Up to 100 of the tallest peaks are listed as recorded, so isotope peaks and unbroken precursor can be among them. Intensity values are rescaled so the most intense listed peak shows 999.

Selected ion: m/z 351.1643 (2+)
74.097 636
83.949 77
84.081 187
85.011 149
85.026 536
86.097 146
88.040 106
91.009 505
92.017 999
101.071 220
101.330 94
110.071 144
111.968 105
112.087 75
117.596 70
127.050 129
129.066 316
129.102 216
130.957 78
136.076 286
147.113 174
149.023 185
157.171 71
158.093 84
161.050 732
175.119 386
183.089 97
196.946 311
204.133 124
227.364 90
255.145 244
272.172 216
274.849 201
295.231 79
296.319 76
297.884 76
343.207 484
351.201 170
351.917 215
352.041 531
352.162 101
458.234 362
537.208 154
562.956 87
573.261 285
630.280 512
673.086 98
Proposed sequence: AGDDAPR
Match probability: 99%
Elemental formula: C27H44N10O12; Cleavages seen: 6 of 6; Precursor neutral mass: 700.314 Da; Termini: one end was not made by the enzyme; Stretches of unproven order: none
Peak assignments: immonium D at 88.040 | a2 at 101.071 | immonium R-NH3 at 112.087 | b2 at 129.066 | y1-NH3 at 158.093 | y1 at 175.119 | y2-NH3 at 255.145 | y2 at 272.172 | y3 at 343.207 | y4 at 458.234 | y5 at 573.261 | y6 at 630.280

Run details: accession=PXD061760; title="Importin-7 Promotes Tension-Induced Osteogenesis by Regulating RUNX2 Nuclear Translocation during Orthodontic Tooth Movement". The biological material was derived from Rattus norvegicus. The sample: material: bone marrow mesenchymal stem cells (lysate); pull-down: IgG control; extract: immunoprecipitate. Digestion was done with trypsin. The mass spectrometer was Q Exactive. Fragment m/z values are singly charged equivalents where a charge could be assigned, and as recorded otherwise.